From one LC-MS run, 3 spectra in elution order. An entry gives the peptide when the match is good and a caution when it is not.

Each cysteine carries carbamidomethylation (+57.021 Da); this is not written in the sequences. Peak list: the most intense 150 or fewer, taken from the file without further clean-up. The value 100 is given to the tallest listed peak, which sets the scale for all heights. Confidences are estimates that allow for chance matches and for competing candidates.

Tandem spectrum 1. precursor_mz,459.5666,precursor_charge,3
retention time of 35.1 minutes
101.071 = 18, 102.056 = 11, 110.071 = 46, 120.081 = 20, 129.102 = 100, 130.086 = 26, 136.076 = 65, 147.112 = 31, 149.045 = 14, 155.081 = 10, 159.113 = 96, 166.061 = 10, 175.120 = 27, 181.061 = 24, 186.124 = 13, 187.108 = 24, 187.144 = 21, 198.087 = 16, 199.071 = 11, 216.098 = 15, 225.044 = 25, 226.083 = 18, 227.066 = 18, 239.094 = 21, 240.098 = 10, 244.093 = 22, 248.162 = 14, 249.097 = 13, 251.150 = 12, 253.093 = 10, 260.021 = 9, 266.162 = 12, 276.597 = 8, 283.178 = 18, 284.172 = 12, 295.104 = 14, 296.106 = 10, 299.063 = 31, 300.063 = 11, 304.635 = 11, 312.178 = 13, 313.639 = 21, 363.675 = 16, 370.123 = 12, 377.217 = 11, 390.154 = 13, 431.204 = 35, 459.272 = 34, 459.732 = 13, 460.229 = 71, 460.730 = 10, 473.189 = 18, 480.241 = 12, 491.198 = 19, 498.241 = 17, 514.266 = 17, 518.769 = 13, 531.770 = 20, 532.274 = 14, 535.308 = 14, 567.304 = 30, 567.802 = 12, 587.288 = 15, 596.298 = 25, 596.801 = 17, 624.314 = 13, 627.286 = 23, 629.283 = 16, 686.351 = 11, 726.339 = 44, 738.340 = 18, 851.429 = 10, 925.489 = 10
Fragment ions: 147.112: y1, 248.162: y2, 624.314: y6, 738.340: y7, 851.429: y8, 518.769: y10^2+, 567.304: y11^2+, 244.093: b2, 129.102: y1-H2O, 130.086: y1-NH3, 226.083: b2-H2O, 227.066: b2-NH3, 101.071: a1, 216.098: a2, 567.802: y11^2+ isotope
Rank 1: QDPGKINAM[Oxidation]ASTK
Probability correct: 95%
Not ruled out: n/a
Mods: oxidation on M9; Elemental formula: C56H97N17O21S; Bonds covered: 7 of 12; Neutral mass: 1375.678 Da; Residues whose order the peaks leave open: Q1-D2, G4-K5, A8-S11

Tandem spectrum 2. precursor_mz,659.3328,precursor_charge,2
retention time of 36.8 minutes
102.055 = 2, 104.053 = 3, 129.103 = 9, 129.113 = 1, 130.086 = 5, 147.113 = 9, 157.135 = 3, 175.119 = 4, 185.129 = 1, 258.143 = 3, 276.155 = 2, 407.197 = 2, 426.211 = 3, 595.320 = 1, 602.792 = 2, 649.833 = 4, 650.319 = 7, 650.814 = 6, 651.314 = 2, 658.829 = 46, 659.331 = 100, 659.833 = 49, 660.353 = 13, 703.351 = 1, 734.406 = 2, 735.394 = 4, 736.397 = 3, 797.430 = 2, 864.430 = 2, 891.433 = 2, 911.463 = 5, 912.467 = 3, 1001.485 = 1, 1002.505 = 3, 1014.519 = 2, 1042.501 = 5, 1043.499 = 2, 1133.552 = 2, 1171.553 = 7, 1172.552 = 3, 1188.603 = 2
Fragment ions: 147.113: y1, 276.155: y2, 407.197: y3, 1133.552: y10, 602.792: y11^2+, 185.129: b2, 797.430: b8, 911.463: b9, 1042.501: b10, 1171.553: b11, 129.103: y1-H2O, 130.086: y1-NH3, 258.143: y2-H2O, 157.135: a2, 1014.519: a10, 650.319: precursor-H2O^2+, 659.331: precursor^2+, 102.055: E immonium, 104.053: M immonium, 129.113: R immonium, 659.833: precursor^2+ isotope, 912.467: b9 isotope, 1043.499: b10 isotope, 1172.552: b11 isotope
Rank 1: LAGVRGENNMEK
Probability correct: 95%
Not ruled out: n/a
Mods: none; Elemental formula: C53H92N18O19S; Bonds covered: 6 of 11; Neutral mass: 1316.651 Da; Residues whose order the peaks leave open: G3-N8

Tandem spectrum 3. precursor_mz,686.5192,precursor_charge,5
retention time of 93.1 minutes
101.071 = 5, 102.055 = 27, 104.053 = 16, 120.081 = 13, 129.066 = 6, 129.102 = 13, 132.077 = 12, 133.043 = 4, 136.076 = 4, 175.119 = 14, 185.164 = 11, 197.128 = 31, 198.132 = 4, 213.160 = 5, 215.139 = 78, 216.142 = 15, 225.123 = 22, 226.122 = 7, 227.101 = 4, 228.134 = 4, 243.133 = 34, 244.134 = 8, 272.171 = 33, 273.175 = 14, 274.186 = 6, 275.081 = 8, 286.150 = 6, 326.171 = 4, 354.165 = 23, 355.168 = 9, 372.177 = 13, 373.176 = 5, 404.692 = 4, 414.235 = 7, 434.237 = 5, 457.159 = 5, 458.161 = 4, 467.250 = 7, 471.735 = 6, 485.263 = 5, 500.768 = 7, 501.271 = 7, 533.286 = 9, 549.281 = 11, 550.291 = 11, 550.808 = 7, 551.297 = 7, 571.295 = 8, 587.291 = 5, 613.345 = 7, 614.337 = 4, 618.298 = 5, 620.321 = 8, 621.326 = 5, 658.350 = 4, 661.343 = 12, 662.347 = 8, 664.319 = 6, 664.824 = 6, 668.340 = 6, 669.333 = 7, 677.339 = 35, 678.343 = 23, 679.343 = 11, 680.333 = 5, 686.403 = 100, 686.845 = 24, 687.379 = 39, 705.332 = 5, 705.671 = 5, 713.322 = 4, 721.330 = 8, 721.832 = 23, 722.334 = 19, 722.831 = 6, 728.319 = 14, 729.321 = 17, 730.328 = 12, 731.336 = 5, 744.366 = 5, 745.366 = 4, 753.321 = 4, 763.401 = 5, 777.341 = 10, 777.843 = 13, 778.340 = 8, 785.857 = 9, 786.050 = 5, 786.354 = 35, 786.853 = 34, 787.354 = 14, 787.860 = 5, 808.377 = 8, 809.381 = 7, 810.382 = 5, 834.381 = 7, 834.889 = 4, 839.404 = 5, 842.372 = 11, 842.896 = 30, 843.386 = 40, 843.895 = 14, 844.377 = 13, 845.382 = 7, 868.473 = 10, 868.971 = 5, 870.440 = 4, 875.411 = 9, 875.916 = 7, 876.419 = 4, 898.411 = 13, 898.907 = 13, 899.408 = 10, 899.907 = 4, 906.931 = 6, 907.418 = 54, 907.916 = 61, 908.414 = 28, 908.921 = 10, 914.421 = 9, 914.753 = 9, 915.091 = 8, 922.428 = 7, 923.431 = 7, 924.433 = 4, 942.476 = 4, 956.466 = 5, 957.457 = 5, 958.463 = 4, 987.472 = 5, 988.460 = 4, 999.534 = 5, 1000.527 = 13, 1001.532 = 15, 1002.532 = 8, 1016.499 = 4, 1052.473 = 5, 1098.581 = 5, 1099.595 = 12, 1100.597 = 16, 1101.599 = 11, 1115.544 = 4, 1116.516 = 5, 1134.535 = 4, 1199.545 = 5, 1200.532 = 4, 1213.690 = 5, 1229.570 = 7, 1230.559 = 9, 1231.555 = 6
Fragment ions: 175.119: y1, 434.237: y4, 571.295: y5, 286.150: y5^2+, 870.440: y8, 485.263: y9^2+, 705.332: y19^3+, 275.081: b2, 102.055: E immonium, 104.053: M immonium, 133.043: C(cam) immonium, 705.671: y19^3+ isotope
Rank 1: NCDGKIPECGALNDEDRAMLAEVDALHASTR
Probability correct: 55%
Not ruled out: n/a
Neutral mass: 3427.560 Da
Looks chimeric with: EIELEDKFENMGAQM[Oxidation]VR, charge 3, m/z 685.65; its peaks: 243.133: b2, 274.186: y2, 372.177: b3, 549.281: y4, 620.321: y5, 677.339: y6, 808.377: y7, 922.428: y8

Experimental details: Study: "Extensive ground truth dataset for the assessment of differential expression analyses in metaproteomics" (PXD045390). Proteolysis was carried out with trypsin. The mass spectrometer used was Orbitrap Exploris 480, with HCD as the fragmentation method.